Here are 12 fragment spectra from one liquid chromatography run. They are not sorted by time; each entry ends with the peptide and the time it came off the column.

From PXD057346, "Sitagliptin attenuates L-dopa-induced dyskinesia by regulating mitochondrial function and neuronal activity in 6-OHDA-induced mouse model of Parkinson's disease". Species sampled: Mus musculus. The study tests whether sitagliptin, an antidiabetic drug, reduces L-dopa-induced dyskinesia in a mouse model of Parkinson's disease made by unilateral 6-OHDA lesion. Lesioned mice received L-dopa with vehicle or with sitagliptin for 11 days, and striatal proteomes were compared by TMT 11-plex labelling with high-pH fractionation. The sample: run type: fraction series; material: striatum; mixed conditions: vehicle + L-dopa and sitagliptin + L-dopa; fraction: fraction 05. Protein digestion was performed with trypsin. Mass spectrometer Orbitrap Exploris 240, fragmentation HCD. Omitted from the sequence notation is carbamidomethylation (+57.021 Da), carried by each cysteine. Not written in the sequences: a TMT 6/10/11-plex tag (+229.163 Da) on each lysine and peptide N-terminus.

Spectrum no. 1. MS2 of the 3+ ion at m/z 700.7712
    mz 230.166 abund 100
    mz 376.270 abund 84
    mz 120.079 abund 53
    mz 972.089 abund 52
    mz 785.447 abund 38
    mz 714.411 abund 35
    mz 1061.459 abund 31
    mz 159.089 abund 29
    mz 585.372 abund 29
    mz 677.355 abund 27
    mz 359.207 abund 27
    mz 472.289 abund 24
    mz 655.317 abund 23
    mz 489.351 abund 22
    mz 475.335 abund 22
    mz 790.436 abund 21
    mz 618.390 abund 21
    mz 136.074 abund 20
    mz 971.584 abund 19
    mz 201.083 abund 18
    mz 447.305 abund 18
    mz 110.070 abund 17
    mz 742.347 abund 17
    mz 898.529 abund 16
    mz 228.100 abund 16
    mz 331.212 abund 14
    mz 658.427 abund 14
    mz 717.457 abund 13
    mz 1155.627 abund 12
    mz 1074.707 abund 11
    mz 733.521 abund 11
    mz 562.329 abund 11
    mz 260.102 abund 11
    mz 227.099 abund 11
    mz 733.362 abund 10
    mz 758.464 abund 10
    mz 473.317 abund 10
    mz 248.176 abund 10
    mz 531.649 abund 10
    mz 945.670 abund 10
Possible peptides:
1) ELIEALQEVLKK (confidence 99%)
Fragment matches: 376.270 is y1; 733.521 is y2; 945.670 is y4; 1074.707 is y5; 658.427 is y7^2; 758.464 is y9^2; 359.207 is b1; 472.289 is b2; 585.372 is b3; 714.411 is b4; 785.447 is b5; 898.529 is b6; 1155.627 is b8; 331.212 is a1; 230.166 is intact tag
Recorded at 106.8 min

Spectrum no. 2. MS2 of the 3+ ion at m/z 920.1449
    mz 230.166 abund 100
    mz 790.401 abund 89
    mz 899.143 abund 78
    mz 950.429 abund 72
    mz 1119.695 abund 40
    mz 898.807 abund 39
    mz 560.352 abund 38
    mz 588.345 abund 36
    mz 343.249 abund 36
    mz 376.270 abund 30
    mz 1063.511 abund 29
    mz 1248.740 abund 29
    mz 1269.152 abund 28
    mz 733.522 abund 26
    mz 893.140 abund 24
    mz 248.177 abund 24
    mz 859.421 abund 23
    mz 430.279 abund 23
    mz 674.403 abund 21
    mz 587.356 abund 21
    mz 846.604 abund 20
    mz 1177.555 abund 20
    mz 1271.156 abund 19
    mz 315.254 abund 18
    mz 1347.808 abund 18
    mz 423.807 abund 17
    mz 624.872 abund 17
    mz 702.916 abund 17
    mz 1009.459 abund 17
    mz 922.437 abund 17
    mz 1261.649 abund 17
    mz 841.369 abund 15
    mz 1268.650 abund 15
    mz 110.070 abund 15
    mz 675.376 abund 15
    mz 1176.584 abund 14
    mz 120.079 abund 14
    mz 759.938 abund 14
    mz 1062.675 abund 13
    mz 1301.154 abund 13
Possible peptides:
1) ISSASDCINSM[Oxidation]VEGSELKK (confidence 99%)
Fragment matches: 376.270 is y1; 733.522 is y2; 846.604 is y3; 423.807 is y3^2; 1062.675 is y5; 1119.695 is y6; 560.352 is y6^2; 1248.740 is y7; 624.872 is y7^2; 1347.808 is y8; 674.403 is y8^2; 343.249 is b1; 430.279 is b2; 588.345 is b4; 675.376 is b5; 790.401 is b6; 950.429 is b7; 1063.511 is b8; 1177.555 is b9; 315.254 is a1; 922.437 is a7; 898.807 is p-64^3; 230.166 is intact tag; 899.143 is p-64^3 iso1
Recorded at 58.0 min

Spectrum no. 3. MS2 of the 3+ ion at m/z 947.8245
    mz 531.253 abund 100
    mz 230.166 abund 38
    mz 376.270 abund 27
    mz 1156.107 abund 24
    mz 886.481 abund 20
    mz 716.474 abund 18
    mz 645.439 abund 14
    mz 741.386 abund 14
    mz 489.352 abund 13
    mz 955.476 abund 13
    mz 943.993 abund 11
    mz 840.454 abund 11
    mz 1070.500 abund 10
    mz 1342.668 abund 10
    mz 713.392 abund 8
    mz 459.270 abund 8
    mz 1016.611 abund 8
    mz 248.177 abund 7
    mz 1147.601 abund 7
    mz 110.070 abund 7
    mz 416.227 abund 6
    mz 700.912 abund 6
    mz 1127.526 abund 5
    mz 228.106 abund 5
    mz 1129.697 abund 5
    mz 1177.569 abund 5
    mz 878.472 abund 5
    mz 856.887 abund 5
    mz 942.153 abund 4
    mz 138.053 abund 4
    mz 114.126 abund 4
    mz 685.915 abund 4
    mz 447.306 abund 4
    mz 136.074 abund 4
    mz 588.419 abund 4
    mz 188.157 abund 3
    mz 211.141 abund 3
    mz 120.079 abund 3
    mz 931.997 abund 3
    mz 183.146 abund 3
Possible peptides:
1) GEDPLVDDQNERDINSVAGVLK (confidence 99%)
Fragment matches: 376.270 is y1; 489.352 is y2; 588.419 is y3; 645.439 is y4; 716.474 is y5; 1016.611 is y8; 1129.697 is y9; 700.912 is y11^2; 886.481 is y14^2; 943.993 is y15^2; 1156.107 is y19^2; 416.227 is b2; 531.253 is b3; 741.386 is b5; 840.454 is b6; 955.476 is b7; 1070.500 is b8; 856.887 is b13^2; 1127.526 is b19^2; 1147.601 is y19-17^2; 713.392 is a5; 942.153 is p-17^3; 183.146 is int. PL-28; 211.141 is int. PL; 230.166 is intact tag
Recorded at 76.8 min

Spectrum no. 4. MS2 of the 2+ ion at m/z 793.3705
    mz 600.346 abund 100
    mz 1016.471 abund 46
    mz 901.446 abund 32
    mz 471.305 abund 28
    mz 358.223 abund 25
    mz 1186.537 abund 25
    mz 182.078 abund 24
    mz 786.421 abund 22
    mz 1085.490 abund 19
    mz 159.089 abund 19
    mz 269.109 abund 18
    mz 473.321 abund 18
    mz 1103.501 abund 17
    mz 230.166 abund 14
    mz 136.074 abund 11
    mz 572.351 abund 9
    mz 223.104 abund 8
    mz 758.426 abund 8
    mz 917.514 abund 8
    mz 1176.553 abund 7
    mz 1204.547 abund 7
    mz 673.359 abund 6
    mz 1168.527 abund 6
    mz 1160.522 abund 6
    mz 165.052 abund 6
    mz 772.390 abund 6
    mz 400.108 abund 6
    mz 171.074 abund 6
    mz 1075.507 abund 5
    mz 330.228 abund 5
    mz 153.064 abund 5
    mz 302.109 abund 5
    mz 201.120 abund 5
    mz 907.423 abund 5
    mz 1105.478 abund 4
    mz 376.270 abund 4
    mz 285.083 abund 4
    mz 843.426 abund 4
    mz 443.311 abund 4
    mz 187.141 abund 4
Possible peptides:
1) QLEWDDSTLSY (confidence 99%)
Fragment matches: 182.078 is y1; 269.109 is y2; 358.223 is b1; 471.305 is b2; 600.346 is b3; 786.421 is b4; 901.446 is b5; 1016.471 is b6; 1103.501 is b7; 1204.547 is b8; 1085.490 is b7-18; 1186.537 is b8-18; 330.228 is a1; 443.311 is a2; 572.351 is a3; 758.426 is a4; 1075.507 is a7; 1176.553 is a8; 201.120 is int. LS; 302.109 is int. WD; 136.074 is Imm-Y; 159.089 is Imm-W; 230.166 is intact tag
Recorded at 95.2 min

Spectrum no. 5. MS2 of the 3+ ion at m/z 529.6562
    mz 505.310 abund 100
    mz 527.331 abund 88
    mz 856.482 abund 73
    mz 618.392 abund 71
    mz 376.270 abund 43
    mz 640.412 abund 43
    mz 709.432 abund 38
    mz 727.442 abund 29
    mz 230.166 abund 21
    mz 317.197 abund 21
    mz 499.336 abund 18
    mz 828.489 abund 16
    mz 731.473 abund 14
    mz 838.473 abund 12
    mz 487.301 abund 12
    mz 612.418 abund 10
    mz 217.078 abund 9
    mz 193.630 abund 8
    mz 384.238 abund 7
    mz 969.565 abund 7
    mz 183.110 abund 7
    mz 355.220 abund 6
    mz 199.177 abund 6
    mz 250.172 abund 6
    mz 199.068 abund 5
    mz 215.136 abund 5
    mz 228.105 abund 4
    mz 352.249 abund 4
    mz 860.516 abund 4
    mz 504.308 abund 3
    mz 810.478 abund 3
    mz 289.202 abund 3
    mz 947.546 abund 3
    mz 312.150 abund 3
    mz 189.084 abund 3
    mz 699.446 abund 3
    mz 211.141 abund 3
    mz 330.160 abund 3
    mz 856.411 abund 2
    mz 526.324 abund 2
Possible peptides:
1) SPIISEIIEK (confidence 99%)
Fragment matches: 376.270 is y1; 505.310 is y2; 618.392 is y3; 731.473 is y4; 860.516 is y5; 947.546 is y6; 317.197 is b1; 527.331 is b3; 640.412 is b4; 727.442 is b5; 856.482 is b6; 969.565 is b7; 487.301 is y2-18; 709.432 is b5-18; 838.473 is b6-18; 289.202 is a1; 499.336 is a3; 612.418 is a4; 699.446 is a5; 828.489 is a6; 189.084 is int. SE-28; 199.068 is int. SE-18; 211.141 is int. PI; 217.078 is int. SE; 312.150 is int. ISE-18; 330.160 is int. ISE; 230.166 is intact tag
Recorded at 84.9 min

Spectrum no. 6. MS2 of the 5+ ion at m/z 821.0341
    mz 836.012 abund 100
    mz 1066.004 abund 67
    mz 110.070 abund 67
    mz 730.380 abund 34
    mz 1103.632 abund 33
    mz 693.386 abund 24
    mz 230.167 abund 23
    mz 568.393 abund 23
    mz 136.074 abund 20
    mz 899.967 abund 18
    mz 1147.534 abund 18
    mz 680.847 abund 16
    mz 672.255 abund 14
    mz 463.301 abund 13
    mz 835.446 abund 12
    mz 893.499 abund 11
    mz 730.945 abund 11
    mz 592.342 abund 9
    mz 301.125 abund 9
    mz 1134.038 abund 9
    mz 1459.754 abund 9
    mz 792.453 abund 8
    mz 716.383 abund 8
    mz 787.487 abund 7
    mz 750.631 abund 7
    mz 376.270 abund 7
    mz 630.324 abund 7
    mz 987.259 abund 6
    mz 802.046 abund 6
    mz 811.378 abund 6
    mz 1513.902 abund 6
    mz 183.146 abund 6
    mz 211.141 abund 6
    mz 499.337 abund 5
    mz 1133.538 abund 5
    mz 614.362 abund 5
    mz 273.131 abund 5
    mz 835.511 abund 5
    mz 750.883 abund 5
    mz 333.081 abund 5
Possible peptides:
1) AELASCRLETVPLECGDYHPLKPITVTESK (confidence 99%)
Fragment matches: 376.270 is y1; 463.301 is y2; 592.342 is y3; 693.386 is y4; 792.453 is y5; 893.499 is y6; 1103.632 is y8; 730.945 is y9^2; 787.487 is y10^2; 836.012 is y11^2; 614.362 is b4; 630.324 is b9^2; 680.847 is b10^2; 1459.754 is b11; 730.380 is b11^2; 835.446 is b13^2; 899.967 is b14^2; 1066.004 is b17^2; 1147.534 is b18^2; 183.146 is int. PL-28; 211.141 is int. PL; 273.131 is int. YH-28; 301.125 is int. YH; 333.081 is int. CGD; 568.393 is int. PLK; 672.255 is int. PLECGD; 110.070 is Imm-H; 136.074 is Imm-Y; 230.167 is intact tag
Recorded at 73.0 min

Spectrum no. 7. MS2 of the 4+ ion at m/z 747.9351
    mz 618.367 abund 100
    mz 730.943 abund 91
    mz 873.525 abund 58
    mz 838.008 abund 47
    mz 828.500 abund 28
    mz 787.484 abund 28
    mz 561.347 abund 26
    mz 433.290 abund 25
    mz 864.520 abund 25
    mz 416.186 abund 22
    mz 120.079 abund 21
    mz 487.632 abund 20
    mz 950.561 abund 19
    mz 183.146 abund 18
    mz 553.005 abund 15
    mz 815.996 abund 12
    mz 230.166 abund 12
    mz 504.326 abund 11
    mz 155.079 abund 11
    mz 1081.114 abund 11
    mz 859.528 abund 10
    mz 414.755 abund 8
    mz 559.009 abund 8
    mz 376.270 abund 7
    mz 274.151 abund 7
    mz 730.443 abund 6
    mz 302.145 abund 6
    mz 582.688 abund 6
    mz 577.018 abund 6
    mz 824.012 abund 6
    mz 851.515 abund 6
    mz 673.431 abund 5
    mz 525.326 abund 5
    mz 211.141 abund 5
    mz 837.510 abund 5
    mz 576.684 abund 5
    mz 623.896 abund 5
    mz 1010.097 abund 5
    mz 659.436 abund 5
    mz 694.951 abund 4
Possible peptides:
1) KKSQSVDITAPGFNPLGGAGK (confidence 99%)
Fragment matches: 376.270 is y1; 433.290 is y2; 504.326 is y3; 561.347 is y4; 618.367 is y5; 828.500 is y7; 414.755 is y7^2; 623.896 is b5^2; 673.431 is b6^2; 730.943 is b7^2; 487.632 is b7^3; 787.484 is b8^2; 525.326 is b8^3; 838.008 is b9^2; 559.009 is b9^3; 873.525 is b10^2; 582.688 is b10^3; 950.561 is b12^2; 1081.114 is b14^2; 864.520 is b10-18^2; 155.079 is int. PG; 183.146 is int. PL-28; 211.141 is int. PL; 302.145 is int. PGF; 416.186 is int. PGFN; 120.079 is Imm-F; 230.166 is intact tag
Recorded at 63.0 min

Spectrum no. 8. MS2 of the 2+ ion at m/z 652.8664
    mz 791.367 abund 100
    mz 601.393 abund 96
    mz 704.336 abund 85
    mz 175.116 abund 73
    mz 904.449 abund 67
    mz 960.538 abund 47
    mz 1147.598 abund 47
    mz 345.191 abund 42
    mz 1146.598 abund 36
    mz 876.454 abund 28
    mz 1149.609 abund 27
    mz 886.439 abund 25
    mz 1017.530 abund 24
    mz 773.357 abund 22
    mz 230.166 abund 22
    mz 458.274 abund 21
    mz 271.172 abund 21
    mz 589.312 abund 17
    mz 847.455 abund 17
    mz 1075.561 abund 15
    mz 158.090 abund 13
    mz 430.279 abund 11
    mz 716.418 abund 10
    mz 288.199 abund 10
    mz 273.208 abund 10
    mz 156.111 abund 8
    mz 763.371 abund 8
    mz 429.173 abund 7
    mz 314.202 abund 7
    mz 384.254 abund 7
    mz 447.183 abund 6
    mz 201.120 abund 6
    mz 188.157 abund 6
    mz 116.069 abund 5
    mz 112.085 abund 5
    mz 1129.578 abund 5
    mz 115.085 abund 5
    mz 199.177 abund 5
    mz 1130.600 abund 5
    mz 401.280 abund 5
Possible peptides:
1) DIMDSLILR (confidence 99%)
Fragment matches: 175.116 is y1; 288.199 is y2; 401.280 is y3; 601.393 is y5; 716.418 is y6; 847.455 is y7; 960.538 is y8; 345.191 is b1; 458.274 is b2; 589.312 is b3; 704.336 is b4; 791.367 is b5; 904.449 is b6; 1017.530 is b7; 158.090 is y1-17; 271.172 is y2-17; 384.254 is y3-17; 773.357 is b5-18; 886.439 is b6-18; 430.279 is a2; 763.371 is a5; 876.454 is a6; 201.120 is int. SL; 314.202 is int. SLI; 447.183 is int. IMDS; 112.085 is Imm-R-17; 230.166 is intact tag
Recorded at 91.1 min

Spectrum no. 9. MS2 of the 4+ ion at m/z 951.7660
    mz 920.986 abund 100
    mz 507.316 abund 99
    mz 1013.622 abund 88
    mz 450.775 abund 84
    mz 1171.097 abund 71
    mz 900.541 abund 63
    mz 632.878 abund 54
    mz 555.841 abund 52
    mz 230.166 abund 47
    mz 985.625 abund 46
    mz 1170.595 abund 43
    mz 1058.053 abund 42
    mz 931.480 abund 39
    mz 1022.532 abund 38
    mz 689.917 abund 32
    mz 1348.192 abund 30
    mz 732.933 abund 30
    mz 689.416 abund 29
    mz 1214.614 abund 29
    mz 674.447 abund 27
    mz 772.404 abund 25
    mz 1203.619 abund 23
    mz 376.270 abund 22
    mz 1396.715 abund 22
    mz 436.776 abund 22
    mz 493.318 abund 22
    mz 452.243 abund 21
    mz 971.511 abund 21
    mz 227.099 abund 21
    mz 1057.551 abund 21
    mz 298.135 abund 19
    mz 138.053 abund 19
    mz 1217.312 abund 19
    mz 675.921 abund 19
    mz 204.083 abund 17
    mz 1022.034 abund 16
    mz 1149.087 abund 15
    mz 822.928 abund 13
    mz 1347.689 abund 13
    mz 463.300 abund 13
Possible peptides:
1) SKPELPPGLSPEATTPVTPSRPEGGETGLSK (confidence 99%)
Fragment matches: 376.270 is y1; 463.300 is y2; 1203.619 is y10; 772.404 is y13^2; 822.928 is y14^2; 920.986 is y16^2; 971.511 is y17^2; 1022.034 is y18^2; 1057.551 is y19^2; 1170.595 is y21^2; 1347.689 is y25^2; 674.447 is b2; 900.541 is b4; 450.775 is b4^2; 1013.622 is b5; 507.316 is b5^2; 555.841 is b6^2; 632.878 is b8^2; 689.416 is b9^2; 732.933 is b10^2; 452.243 is y7-17^2; 985.625 is a5; 227.099 is int. PE; 298.135 is int. PEA; 230.166 is intact tag; 689.917 is b9^2 iso1; 1022.532 is y18^2 iso1; 1058.053 is y19^2 iso1; 1171.097 is y21^2 iso1; 1348.192 is y25^2 iso1
Recorded at 65.3 min

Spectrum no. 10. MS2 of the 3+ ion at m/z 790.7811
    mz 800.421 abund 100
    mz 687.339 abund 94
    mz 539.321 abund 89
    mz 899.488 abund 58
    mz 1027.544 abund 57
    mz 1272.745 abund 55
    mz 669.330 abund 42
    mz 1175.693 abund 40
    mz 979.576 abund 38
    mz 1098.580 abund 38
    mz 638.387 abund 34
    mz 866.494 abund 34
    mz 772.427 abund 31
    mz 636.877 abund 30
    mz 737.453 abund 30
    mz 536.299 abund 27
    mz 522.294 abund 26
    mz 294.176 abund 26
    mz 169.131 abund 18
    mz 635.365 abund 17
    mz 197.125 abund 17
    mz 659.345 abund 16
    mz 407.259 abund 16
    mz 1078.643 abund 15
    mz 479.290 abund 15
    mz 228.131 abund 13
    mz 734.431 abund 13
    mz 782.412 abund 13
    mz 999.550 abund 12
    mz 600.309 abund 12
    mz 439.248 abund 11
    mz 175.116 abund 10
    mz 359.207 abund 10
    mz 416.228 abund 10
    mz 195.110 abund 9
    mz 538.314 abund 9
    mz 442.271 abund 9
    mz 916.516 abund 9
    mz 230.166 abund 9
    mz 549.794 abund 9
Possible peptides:
1) EGPSSIVQAPPVLEVVPPLGR (confidence 99%)
Fragment matches: 175.116 is y1; 442.271 is y4; 539.321 is y5; 638.387 is y6; 737.453 is y7; 866.494 is y8; 979.576 is y9; 1078.643 is y10; 1175.693 is y11; 1272.745 is y12; 636.877 is y12^2; 359.207 is b1; 416.228 is b2; 600.309 is b4; 687.339 is b5; 800.421 is b6; 899.488 is b7; 1027.544 is b8; 1098.580 is b9; 522.294 is y5-17; 669.330 is b5-18; 782.412 is b6-18; 659.345 is a5; 772.427 is a6; 999.550 is a8; 169.131 is int. PV-28; 195.110 is int. PP; 197.125 is int. PV; 228.131 is int. VQ; 294.176 is int. PPV; 407.259 is int. PPVL; 439.248 is int. PVLE; 536.299 is int. PPVLE; 538.314 is int. PVLEV; 635.365 is int. PPVLEV; 230.166 is intact tag
Recorded at 104.9 min

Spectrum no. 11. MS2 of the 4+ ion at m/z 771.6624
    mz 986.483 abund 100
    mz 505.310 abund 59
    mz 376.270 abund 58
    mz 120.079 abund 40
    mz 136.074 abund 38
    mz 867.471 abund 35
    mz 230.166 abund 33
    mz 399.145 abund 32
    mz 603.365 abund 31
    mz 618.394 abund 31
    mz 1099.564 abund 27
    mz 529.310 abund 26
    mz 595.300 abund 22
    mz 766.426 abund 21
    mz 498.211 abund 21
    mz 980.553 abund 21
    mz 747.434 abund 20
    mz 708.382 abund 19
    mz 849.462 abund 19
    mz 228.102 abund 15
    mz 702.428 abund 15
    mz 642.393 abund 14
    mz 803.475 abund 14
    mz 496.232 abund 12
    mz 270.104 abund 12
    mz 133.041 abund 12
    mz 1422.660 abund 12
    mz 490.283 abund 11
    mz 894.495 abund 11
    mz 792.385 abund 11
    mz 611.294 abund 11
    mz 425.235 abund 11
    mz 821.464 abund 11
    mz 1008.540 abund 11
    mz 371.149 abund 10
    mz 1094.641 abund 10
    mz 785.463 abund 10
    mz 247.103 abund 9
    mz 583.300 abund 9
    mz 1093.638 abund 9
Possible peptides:
1) M[Oxidation]LIYTILPDGEVIADSVNFEIEK (confidence 99%)
Fragment matches: 376.270 is y1; 505.310 is y2; 618.394 is y3; 747.434 is y4; 894.495 is y5; 1008.540 is y6; 490.283 is b2; 603.365 is b3; 766.426 is b4; 867.471 is b5; 980.553 is b6; 1093.638 is b7; 702.428 is b4-64; 803.475 is b5-64; 849.462 is b5-18; 270.104 is int. PDG; 399.145 is int. PDGE; 498.211 is int. PDGEV; 611.294 is int. PDGEVI; 120.079 is Imm-F; 136.074 is Imm-Y; 230.166 is intact tag; 1094.641 is b7 iso1
Recorded at 120.3 min

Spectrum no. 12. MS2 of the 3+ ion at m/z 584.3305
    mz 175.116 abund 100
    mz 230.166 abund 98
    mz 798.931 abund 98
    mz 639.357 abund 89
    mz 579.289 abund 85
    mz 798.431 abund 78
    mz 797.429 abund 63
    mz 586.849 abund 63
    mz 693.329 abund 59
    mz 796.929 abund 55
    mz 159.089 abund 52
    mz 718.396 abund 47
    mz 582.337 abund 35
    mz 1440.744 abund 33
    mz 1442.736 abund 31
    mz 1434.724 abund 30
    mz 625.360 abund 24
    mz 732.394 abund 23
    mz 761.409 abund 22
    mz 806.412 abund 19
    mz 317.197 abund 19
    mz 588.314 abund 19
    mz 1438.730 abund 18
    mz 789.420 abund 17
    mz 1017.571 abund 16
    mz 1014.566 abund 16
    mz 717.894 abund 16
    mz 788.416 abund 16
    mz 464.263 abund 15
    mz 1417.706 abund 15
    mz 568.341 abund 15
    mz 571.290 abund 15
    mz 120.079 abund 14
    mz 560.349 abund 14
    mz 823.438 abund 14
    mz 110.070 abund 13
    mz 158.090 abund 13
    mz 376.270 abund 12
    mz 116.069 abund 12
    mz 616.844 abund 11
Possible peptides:
1) SFDNIKNWIR (confidence 99%)
Fragment matches: 175.116 is y1; 588.314 is y4; 586.849 is y7^2; 717.894 is y9^2; 317.197 is b1; 464.263 is b2; 579.289 is b3; 693.329 is b4; 806.412 is b5; 582.337 is b6^2; 639.357 is b7^2; 732.394 is b8^2; 158.090 is y1-17; 571.290 is y4-17; 120.079 is Imm-F; 159.089 is Imm-W; 230.166 is intact tag
Recorded at 73.0 min